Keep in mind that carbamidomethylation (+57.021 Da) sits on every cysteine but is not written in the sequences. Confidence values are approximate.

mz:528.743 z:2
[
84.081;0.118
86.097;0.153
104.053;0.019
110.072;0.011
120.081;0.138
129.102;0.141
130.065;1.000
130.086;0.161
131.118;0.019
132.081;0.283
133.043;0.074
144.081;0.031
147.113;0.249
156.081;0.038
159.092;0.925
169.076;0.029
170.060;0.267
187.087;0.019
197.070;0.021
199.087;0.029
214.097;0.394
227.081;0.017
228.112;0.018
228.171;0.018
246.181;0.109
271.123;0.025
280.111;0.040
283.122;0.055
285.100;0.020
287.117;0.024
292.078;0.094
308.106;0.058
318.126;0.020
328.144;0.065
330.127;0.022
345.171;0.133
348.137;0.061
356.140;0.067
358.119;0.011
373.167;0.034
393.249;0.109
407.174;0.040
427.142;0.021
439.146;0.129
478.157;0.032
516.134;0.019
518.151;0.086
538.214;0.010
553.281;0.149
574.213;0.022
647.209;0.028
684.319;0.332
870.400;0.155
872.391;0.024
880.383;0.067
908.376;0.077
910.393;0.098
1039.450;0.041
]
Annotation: 159.09 = W immonium | 684.32 = y5 | 147.11 = y1 | 130.09 = y1-NH3 | 870.40 = y6 | 553.28 = y4 | 129.10 = y1-H2O | 120.08 = F immonium | 345.17 = a2 | 439.15 = MCF internal | 84.08 = K-NH3 immonium | 393.25 = y3 | 246.18 = y2 | 133.04 = C(cam) immonium | 407.17 = CFV internal | 373.17 = b2 | 478.16 = WMC internal | 104.05 = M immonium | 228.17 = y2-H2O | 538.21 = MCFV internal
Best hit: WWMCFVK
How sure: 99%
Modified residues: only the fixed ones
Elemental formula: C52H69N11O9S2
Intensity explained: 48%
Cleavages seen: 6 of 6
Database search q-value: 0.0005
Protein match: Actin-related protein 2/3 complex subunit 3 (NEMVEDRAFT_v1g235176, A7SA67)
Residues: 157-163
Species: Nematostella vectensis
Residues the ladder does not order: none

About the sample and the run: Origin (species): Nematostella vectensis. The peptides come from proteins digested with trypsin. The instrument was Q Exactive. Fragments with a clear isotope pattern were recalculated as singly charged ions.